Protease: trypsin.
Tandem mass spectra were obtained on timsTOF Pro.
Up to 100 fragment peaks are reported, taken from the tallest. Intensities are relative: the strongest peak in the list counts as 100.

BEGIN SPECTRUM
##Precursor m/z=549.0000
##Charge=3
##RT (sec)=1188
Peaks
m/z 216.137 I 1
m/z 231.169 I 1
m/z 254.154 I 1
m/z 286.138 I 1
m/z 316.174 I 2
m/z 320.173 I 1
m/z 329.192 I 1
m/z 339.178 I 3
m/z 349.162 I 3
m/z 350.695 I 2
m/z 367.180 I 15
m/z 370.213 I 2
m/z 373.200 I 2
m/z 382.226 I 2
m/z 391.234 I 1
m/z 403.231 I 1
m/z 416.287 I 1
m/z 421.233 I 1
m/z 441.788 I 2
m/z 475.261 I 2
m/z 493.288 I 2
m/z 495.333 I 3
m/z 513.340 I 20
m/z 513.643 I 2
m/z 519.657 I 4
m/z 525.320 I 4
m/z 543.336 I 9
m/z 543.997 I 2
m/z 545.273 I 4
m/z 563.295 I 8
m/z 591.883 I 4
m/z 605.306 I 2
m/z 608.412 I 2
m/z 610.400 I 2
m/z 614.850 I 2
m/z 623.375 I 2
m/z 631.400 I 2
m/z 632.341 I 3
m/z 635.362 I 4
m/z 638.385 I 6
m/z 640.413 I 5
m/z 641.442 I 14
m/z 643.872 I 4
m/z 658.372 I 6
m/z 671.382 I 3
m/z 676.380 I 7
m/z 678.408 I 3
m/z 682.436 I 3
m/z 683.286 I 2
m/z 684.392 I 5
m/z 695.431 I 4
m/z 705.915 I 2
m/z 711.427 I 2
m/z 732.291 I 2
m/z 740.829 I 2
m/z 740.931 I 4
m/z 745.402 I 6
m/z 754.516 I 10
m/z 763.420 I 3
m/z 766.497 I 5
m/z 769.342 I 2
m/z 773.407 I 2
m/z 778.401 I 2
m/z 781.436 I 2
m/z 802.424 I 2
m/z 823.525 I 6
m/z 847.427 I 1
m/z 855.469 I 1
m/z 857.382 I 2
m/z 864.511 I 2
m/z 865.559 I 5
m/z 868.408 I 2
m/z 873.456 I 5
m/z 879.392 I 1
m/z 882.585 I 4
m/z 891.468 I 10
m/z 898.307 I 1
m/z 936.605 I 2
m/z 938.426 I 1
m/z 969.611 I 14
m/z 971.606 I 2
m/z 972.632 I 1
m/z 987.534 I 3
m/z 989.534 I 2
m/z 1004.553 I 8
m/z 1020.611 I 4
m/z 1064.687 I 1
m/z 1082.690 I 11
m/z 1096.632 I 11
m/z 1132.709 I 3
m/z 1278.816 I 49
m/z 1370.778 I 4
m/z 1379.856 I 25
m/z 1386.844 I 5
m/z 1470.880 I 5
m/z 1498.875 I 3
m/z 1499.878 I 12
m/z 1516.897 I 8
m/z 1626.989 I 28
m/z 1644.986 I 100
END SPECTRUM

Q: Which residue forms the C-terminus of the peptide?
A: Lysine, i.e. K.

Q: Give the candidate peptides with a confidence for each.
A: AGHTPVLSQLKPGVIK (confidence 0.99)

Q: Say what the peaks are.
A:
349.16,b4-H2O
373.20,b8-H2O²⁺
416.29,y4
441.79,y8²⁺
513.34,y5
525.32,y15³⁺
545.27,b6-H2O
563.30,b6
631.40,y12-NH3²⁺
635.36,b13-NH3²⁺
638.39,int(PVLSQL)
641.44,y6
643.87,b13²⁺
658.37,b7-H2O
676.38,b7
684.39,b14-H2O²⁺
740.93,b15-H2O²⁺
745.40,b8-H2O
754.52,y7
763.42,b8
865.56,y8-NH3
873.46,b9-H2O
882.59,y8
891.47,b9
969.61,y9
987.53,b10-NH3
1004.55,b10
1064.69,y10-H2O
1082.69,y10
1278.82,y12
1379.86,y13
1470.88,a15
1498.88,b15
1499.88,y14-NH3
1516.90,y14
1644.99,prec